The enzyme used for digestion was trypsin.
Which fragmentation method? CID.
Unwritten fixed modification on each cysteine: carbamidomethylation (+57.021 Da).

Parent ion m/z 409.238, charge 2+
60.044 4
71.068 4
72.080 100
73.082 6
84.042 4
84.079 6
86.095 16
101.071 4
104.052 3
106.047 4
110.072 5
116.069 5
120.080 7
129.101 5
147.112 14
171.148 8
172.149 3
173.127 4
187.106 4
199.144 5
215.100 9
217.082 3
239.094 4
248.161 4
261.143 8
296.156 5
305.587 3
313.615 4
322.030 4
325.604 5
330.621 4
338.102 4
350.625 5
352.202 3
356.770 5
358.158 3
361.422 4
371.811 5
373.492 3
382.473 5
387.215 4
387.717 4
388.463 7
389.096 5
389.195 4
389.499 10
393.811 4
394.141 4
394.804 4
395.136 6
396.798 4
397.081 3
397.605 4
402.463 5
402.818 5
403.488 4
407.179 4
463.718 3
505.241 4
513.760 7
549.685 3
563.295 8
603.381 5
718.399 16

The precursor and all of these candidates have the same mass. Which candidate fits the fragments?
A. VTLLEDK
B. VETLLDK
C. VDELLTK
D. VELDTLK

The answer is VDELLTK, option C.

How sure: 85%
Fragment ions: 72.080 -> immonium V, 86.095 -> immonium L/I, 718.399 -> y6+, 147.112 -> y1+, 215.100 -> b2+, 73.082 -> immonium V isotope, 603.381 -> y5+, 129.101 -> y1-H2O+, 248.161 -> y2+, 187.106 -> a2+